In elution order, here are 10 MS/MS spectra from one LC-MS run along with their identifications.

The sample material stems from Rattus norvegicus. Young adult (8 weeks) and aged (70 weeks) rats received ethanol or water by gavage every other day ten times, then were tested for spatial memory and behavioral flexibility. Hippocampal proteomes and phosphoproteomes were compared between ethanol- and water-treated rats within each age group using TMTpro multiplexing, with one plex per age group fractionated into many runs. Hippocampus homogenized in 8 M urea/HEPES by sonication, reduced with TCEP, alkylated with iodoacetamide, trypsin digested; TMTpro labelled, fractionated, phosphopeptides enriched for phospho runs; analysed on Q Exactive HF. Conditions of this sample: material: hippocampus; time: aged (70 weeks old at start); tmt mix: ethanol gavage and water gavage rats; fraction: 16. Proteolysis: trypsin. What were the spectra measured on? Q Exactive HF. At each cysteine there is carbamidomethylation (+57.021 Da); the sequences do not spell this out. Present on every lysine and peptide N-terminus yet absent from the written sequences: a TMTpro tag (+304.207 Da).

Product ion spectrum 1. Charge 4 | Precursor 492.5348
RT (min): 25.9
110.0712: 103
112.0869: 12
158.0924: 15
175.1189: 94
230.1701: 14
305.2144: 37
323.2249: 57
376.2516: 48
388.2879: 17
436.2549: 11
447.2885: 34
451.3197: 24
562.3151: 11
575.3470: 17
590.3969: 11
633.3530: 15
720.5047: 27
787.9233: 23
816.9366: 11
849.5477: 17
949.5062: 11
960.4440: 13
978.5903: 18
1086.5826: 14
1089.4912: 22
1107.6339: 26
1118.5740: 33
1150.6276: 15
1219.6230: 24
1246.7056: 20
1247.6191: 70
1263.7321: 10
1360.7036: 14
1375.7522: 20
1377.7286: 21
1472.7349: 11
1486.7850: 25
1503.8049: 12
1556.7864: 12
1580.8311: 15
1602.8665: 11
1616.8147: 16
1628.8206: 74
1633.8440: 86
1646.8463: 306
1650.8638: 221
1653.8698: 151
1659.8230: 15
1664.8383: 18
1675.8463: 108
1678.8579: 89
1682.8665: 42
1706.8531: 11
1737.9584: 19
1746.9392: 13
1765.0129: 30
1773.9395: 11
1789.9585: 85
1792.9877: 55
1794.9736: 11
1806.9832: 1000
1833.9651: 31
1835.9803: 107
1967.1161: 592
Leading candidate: AAQEREEELKR
Assignment confidence: 90%
Other candidates: none found
Chemical formula: C71[13C]14H145N21[15N]4O27
Explained intensity: 29%
Precursor neutral mass: 1966.110 Da
Ion assignments: imm(R-NH3) at 112.0869; y1-NH3 at 158.0924; y1 at 175.1189; whole tag at 305.2144; b1 at 376.2516; b2 at 447.2885; b3 at 575.3470; y2-NH3 at 590.3969; y3 at 720.5047; y10-NH3 2+ at 787.9233; y4 at 849.5477; y5 at 978.5903; y6 at 1107.6339; b7 at 1118.5740; a8 at 1219.6230; y7-NH3 at 1246.7056; b8 at 1247.6191; y7 at 1263.7321; b9 at 1360.7036; y8-NH3 at 1375.7522; y9-NH3 at 1503.8049; parent at 1967.1161

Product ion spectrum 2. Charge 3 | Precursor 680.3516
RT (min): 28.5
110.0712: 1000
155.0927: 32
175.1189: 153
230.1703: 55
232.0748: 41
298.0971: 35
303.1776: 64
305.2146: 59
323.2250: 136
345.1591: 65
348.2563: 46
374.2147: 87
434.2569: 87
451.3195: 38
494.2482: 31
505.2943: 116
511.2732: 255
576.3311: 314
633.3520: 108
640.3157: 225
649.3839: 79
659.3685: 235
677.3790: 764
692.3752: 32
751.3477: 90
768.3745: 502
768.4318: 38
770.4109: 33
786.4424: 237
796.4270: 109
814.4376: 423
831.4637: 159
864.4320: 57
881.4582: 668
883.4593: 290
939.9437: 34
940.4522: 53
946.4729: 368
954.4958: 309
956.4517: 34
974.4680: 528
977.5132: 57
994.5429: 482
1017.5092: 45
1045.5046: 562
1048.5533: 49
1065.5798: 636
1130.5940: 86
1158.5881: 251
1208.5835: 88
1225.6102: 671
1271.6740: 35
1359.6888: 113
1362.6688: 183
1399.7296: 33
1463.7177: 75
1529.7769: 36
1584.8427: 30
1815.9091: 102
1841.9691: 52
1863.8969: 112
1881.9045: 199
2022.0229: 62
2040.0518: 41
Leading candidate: EAATHCALLQEHAQR
Assignment confidence: 99%
Other candidates: none found
Chemical formula: C79[13C]7H140N26[15N]2O27S
Explained intensity: 82%
Source protein: SZT2 subunit of KICSTOR complex (Szt2, D3ZUQ8)
Precursor neutral mass: 2038.033 Da
Ion assignments: imm(H) at 110.0712; y1 at 175.1189; int. CA at 232.0748; int. HC at 298.0971; y2 at 303.1776; whole tag at 305.2146; int. CAL at 345.1591; y3 at 374.2147; b1 at 434.2569; y4-NH3 at 494.2482; b2 at 505.2943; y4 at 511.2732; b3 at 576.3311; y5 at 640.3157; a4 at 649.3839; b4-H2O at 659.3685; b4 at 677.3790; y6-NH3 at 751.3477; y6 at 768.3745; a5 at 786.4424; b5-H2O at 796.4270; b5 at 814.4376; y7-NH3 at 864.4320; y7 at 881.4582; a6 at 946.4729; b6-H2O at 956.4517; b6 at 974.4680; y8-NH3 at 977.5132; y8 at 994.5429; a7 at 1017.5092; b7 at 1045.5046; y9-NH3 at 1048.5533; y9 at 1065.5798; a8 at 1130.5940; b8 at 1158.5881; y10-NH3 at 1208.5835; y10 at 1225.6102; b9 at 1271.6740; y11 at 1362.6688; b10 at 1399.7296; y12 at 1463.7177

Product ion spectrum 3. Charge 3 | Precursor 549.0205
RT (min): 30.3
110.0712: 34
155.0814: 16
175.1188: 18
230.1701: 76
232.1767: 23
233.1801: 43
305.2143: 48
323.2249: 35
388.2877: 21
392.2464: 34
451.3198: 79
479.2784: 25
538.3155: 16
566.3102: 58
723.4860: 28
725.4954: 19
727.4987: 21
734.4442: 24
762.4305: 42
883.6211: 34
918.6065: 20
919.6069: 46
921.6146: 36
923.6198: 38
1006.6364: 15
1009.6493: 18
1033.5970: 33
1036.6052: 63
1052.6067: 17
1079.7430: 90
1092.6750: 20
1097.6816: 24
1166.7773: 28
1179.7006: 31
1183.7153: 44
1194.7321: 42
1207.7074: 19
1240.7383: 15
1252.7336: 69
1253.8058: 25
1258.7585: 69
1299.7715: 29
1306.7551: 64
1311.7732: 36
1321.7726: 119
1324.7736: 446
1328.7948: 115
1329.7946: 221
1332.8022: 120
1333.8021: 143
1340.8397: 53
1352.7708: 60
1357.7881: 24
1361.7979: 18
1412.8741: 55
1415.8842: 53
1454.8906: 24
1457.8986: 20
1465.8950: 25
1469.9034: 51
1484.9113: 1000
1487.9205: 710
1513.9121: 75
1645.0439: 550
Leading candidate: SSSPVKK
Assignment confidence: 90%
Other candidates: none found
Chemical formula: C55[13C]21H132N12[15N]6O20
Explained intensity: 20%
Precursor neutral mass: 1644.040 Da
Ion assignments: whole tag at 305.2143; b1 at 392.2464; y1 at 451.3198; b2 at 479.2784; a3 at 538.3155; b3 at 566.3102; b5 at 762.4305; y2 at 883.6211; y4 at 1079.7430; y5 at 1166.7773; b6 at 1194.7321; y6 at 1253.8058; parent at 1645.0439

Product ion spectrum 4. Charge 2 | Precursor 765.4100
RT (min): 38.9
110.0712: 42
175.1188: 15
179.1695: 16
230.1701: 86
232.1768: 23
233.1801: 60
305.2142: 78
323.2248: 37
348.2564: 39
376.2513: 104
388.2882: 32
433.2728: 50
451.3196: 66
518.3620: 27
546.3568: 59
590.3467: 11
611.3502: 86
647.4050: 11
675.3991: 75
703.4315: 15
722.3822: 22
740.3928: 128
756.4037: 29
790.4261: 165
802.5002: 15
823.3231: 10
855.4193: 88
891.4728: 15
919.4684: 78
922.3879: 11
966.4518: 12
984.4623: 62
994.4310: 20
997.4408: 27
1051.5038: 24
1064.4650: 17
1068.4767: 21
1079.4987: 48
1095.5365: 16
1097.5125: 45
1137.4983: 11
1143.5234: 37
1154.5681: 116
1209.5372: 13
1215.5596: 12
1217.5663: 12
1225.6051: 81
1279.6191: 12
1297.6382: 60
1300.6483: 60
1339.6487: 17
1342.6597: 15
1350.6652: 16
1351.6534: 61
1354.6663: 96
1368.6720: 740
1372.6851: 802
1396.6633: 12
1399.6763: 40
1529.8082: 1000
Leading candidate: AGLEDECK
Assignment confidence: 99%
Other candidates: none found
Chemical formula: C52[13C]14H110N12[15N]4O22S
Explained intensity: 48%
Source protein: MIA SH3 domain ER export factor 3 (Mia3, A0ABK0LMS4)
Precursor neutral mass: 1528.805 Da
Ion assignments: whole tag at 305.2142; a1 at 348.2564; b1 at 376.2513; b2 at 433.2728; y1 at 451.3196; a3 at 518.3620; b3 at 546.3568; y2 at 611.3502; a4 at 647.4050; b4 at 675.3991; y3-H2O at 722.3822; y3 at 740.3928; parent-H2O 2+ at 756.4037; b5 at 790.4261; y4 at 855.4193; a6 at 891.4728; b6 at 919.4684; y5-H2O at 966.4518; y5 at 984.4623; a7 at 1051.5038; b7 at 1079.4987; y7 at 1154.5681; parent at 1529.8082

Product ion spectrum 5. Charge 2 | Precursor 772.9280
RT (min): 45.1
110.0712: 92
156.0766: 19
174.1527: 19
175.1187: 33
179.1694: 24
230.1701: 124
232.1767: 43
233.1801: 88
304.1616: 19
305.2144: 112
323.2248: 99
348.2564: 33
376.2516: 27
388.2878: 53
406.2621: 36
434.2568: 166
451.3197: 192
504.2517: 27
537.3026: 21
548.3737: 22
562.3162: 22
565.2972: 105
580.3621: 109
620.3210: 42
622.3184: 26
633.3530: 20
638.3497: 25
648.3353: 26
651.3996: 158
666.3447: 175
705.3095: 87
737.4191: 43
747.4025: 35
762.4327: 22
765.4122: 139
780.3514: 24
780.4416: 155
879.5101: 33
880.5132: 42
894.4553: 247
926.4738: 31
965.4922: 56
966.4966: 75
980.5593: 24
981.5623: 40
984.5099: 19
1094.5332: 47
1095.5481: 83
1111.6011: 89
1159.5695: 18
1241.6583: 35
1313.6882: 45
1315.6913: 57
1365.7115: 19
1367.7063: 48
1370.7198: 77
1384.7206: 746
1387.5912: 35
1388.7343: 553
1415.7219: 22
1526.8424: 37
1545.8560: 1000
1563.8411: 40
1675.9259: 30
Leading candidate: EMTVEAEK
Assignment confidence: 99%
Other candidates: none found
Chemical formula: C54[13C]14H115N11[15N]4O22S
Explained intensity: 34%
Source protein: Ankyrin repeat and IBR domain-containing protein 1 (Ankib1, D4A731)
Precursor neutral mass: 1543.841 Da
Ion assignments: whole tag at 305.2144; a1 at 406.2621; b1 at 434.2568; y1 at 451.3197; a2 at 537.3026; b2 at 565.2972; y2 at 580.3621; a3 at 638.3497; b3-H2O at 648.3353; y3 at 651.3996; b3 at 666.3447; a4 at 737.4191; b4-H2O at 747.4025; y4-H2O at 762.4327; b4 at 765.4122; y4 at 780.4416; y5 at 879.5101; b5 at 894.4553; b6 at 965.4922; y6 at 980.5593; b7 at 1094.5332; y7 at 1111.6011

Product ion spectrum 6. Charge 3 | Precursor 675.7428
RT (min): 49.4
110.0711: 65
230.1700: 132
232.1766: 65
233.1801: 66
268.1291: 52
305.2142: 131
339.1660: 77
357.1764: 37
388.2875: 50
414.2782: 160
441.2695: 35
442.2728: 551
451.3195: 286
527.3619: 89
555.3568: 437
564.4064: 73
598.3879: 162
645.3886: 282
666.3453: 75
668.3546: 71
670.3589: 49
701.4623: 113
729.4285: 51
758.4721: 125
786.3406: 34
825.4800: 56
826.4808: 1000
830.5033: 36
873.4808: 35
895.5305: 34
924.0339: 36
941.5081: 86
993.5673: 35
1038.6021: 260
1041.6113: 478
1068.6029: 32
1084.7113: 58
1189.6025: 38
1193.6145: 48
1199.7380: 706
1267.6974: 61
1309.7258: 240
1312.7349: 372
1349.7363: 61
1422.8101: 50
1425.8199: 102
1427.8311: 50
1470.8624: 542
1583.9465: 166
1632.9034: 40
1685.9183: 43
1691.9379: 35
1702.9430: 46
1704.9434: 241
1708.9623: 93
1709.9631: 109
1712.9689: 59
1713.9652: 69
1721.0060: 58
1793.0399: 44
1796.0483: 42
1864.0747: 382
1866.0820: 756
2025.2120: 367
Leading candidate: HLPKDPMFK
Assignment confidence: 99%
Other candidates: none found
Chemical formula: C76[13C]21H156N16[15N]6O21S
Explained intensity: 52%
Precursor neutral mass: 2024.207 Da
Ion assignments: imm(H) at 110.0711; whole tag at 305.2142; a1 at 414.2782; b1 at 442.2728; y1 at 451.3195; a2 at 527.3619; b2 at 555.3568; y2 at 598.3879; int. PKD at 645.3886; y3 at 729.4285; int. LPKD at 758.4721; y4 at 826.4808; int. PKDPM at 873.4808; y5 at 941.5081; b4 at 1084.7113; b5 at 1199.7380; b7 at 1427.8311; y7 at 1470.8624; y8 at 1583.9465; parent at 2025.2120

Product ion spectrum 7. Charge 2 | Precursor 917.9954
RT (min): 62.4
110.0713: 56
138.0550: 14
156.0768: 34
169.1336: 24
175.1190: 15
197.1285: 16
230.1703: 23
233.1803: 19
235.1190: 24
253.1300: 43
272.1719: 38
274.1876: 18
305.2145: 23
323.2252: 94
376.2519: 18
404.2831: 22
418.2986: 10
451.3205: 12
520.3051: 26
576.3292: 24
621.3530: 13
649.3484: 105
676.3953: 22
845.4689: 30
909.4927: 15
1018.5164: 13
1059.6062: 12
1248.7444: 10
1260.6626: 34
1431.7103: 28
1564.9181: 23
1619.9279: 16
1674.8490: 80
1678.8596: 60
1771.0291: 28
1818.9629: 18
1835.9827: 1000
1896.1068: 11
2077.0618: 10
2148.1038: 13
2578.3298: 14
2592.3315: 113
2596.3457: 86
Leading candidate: VGDQIIEINGESTR
Assignment confidence: 90%
Other candidates: none found
Chemical formula: C71[13C]7H132N20[15N]2O28
Explained intensity: 6%
Source protein: Membrane-associated guanylate kinase, WW and PDZ domain-containing protein 2 (Magi2, O88382)
Precursor neutral mass: 1833.976 Da
Ion assignments: y1 at 175.1190; whole tag at 305.2145; b1 at 404.2831; b3 at 576.3292; y9 at 1018.5164; b7 at 1059.6062; y13 at 1431.7103

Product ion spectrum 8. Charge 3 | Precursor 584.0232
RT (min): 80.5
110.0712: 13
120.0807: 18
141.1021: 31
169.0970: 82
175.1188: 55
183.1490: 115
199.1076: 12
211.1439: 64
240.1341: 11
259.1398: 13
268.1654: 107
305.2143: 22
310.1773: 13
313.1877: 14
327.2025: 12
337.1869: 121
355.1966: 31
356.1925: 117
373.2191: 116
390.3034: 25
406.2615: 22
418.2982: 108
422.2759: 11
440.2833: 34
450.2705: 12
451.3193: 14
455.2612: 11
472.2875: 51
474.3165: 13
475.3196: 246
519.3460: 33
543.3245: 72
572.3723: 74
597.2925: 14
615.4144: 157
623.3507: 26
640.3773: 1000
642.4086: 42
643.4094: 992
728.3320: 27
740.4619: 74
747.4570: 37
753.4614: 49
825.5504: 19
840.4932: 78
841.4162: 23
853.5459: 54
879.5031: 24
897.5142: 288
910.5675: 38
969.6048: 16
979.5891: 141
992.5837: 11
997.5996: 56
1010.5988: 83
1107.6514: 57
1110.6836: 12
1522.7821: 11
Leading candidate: LGPAPLGSLPAVPTR
Assignment confidence: 99%
Other candidates: none found
Chemical formula: C74[13C]7H137N19[15N]2O21
Explained intensity: 90%
Source protein: N-acylglucosamine 2-epimerase (Renbp, P51607)
Precursor neutral mass: 1749.048 Da
Ion assignments: int. PA-CO at 141.1021; int. PA at 169.0970; y1 at 175.1188; int. PL-CO at 183.1490; int. PT at 199.1076; int. PL at 211.1439; y2-NH3 at 259.1398; int. PLG at 268.1654; whole tag at 305.2143; int. PLGS at 355.1966; y3-NH3 at 356.1925; y3 at 373.2191; a1 at 390.3034; b1 at 418.2982; y4-NH3 at 455.2612; y4 at 472.2875; b2 at 475.3196; y5 at 543.3245; b3 at 572.3723; a4 at 615.4144; y6-NH3 at 623.3507; y6 at 640.3773; b4 at 643.4094; b5 at 740.4619; y7 at 753.4614; a6 at 825.5504; y8 at 840.4932; b6 at 853.5459; y9-H2O at 879.5031; y9 at 897.5142; b7 at 910.5675; a8 at 969.6048; b8-H2O at 979.5891; y10-H2O at 992.5837; b8 at 997.5996; y10 at 1010.5988; y11 at 1107.6514; b9 at 1110.6836

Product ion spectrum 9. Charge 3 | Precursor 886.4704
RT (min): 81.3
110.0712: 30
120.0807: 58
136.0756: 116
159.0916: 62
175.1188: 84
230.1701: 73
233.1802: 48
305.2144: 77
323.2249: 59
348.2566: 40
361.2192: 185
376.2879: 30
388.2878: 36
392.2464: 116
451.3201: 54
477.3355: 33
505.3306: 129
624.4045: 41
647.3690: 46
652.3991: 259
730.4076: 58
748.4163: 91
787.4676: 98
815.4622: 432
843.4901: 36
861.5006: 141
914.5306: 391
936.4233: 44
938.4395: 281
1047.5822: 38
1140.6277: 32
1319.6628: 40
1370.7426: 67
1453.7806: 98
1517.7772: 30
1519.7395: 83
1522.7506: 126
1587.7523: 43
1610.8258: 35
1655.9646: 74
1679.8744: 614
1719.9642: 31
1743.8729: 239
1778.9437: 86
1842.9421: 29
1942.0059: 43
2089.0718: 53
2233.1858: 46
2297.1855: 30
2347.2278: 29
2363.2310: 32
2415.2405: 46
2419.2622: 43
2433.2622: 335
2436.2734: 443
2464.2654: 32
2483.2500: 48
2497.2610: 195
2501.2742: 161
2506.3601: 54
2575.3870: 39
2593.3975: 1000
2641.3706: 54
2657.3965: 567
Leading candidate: SIFYVPEM[Oxidation]KPSMFDVSR
Assignment confidence: 99%
Other candidates: none found
Chemical formula: C109[13C]14H191N23[15N]4O33S2
Explained intensity: 54%
Source protein: Heat shock protein 75 kDa, mitochondrial (Trap1, Q5XHZ0)
Precursor neutral mass: 2656.389 Da
Ion assignments: imm(F) at 120.0807; imm(Y) at 136.0756; y1 at 175.1188; whole tag at 305.2144; y3 at 361.2192; b1 at 392.2464; a2 at 477.3355; b2 at 505.3306; a3 at 624.4045; b3 at 652.3991; a4 at 787.4676; b4 at 815.4622; b5 at 914.5306; y8 at 938.4395; b7 at 1140.6277; y9 at 1370.7426; y10-CH4SO at 1453.7806; y10 at 1517.7772; b9-CH4SO at 1655.9646; y12-CH4SO at 1679.8744; b9 at 1719.9642; y12 at 1743.8729; y13-CH4SO at 1778.9437; y13 at 1842.9421; y14-CH4SO at 1942.0059; y15-CH4SO at 2089.0718; b14-CH4SO at 2233.1858; b14 at 2297.1855; parent at 2657.3965

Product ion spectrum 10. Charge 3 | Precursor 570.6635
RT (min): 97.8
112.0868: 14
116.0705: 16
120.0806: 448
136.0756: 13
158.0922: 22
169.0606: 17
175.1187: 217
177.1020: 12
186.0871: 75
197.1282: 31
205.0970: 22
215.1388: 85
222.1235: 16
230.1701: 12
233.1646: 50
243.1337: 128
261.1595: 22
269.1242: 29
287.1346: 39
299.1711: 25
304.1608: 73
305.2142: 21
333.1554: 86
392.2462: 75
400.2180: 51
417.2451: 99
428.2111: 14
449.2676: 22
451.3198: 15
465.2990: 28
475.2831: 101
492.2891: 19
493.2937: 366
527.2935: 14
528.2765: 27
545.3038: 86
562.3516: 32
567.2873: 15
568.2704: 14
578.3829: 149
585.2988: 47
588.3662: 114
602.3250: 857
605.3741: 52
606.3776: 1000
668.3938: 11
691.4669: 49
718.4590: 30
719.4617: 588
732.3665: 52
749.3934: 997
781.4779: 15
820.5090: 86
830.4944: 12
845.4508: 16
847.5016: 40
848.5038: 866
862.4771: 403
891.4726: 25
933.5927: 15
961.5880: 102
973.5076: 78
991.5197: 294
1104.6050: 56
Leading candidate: STLLELFGQIER
Assignment confidence: 99%
Other candidates: none found
Chemical formula: C71[13C]7H129N17[15N]2O23
Explained intensity: 95%
Source protein: WD repeat-containing protein 37 (Wdr37, A0ABK0LE87)
Precursor neutral mass: 1708.969 Da
Ion assignments: imm(R-NH3) at 112.0868; imm(F) at 120.0806; y1-NH3 at 158.0922; y1 at 175.1187; int. FG-CO at 177.1020; int. GQ at 186.0871; int. TL-H2O at 197.1282; int. FG at 205.0970; int. TL at 215.1388; int. LF-CO at 233.1646; int. LE at 243.1337; int. LF at 261.1595; y2-NH3 at 287.1346; int. GQI at 299.1711; y2 at 304.1608; whole tag at 305.2142; int. FGQ at 333.1554; b1 at 392.2462; y3-NH3 at 400.2180; y3 at 417.2451; int. GQIE at 428.2111; a2 at 465.2990; b2-H2O at 475.2831; b2 at 493.2937; y4-H2O at 527.2935; y4-NH3 at 528.2765; y4 at 545.3038; a3 at 578.3829; y5-NH3 at 585.2988; b3-H2O at 588.3662; y5 at 602.3250; b3 at 606.3776; a4 at 691.4669; b4 at 719.4617; y6-NH3 at 732.3665; y6 at 749.3934; a5 at 820.5090; b5-H2O at 830.4944; y7-NH3 at 845.4508; b5 at 848.5038; y7 at 862.4771; a6 at 933.5927; b6 at 961.5880; y8-H2O at 973.5076; y8 at 991.5197; y9 at 1104.6050